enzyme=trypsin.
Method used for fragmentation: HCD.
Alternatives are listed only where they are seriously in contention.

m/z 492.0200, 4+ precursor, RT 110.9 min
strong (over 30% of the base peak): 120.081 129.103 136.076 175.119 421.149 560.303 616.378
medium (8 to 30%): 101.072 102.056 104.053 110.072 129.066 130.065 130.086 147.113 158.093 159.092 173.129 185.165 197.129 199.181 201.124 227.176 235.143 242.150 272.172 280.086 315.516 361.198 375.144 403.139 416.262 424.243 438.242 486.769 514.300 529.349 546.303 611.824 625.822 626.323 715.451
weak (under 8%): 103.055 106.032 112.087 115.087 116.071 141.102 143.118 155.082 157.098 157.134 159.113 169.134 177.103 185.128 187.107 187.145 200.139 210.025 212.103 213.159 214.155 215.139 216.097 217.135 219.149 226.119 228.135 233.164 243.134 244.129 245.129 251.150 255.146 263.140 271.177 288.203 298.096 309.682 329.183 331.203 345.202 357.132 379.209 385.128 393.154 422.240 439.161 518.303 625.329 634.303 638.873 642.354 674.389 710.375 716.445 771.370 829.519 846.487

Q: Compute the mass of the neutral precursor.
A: Evaluating 4 × (m/z − 1.00728) gives 1964.051 Da.

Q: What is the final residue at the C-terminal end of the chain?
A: It is arginine (R).

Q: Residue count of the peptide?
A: A total of 16 residues.

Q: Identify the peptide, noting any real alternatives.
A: RARPHAWPFMVSLQLR (90%)

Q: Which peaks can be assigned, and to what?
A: 101.072: imm Q, 104.053: imm M, 110.072: imm H, 112.087: imm R-NH3, 120.081: imm F, 158.093: y1-NH3, 159.092: imm W, 175.119: y1, 271.177: y2-NH3, 288.203: y2, 309.682: b5^2+, 329.183: internal-SLQ, 345.202: b6^2+, 416.262: y3, 438.242: b7^2+, 486.769: b8^2+, 529.349: y4, 560.303: b9^2+, 616.378: y5, 625.822: b10^2+, 626.323: b10^2+ M+1, 715.451: y6, 846.487: y7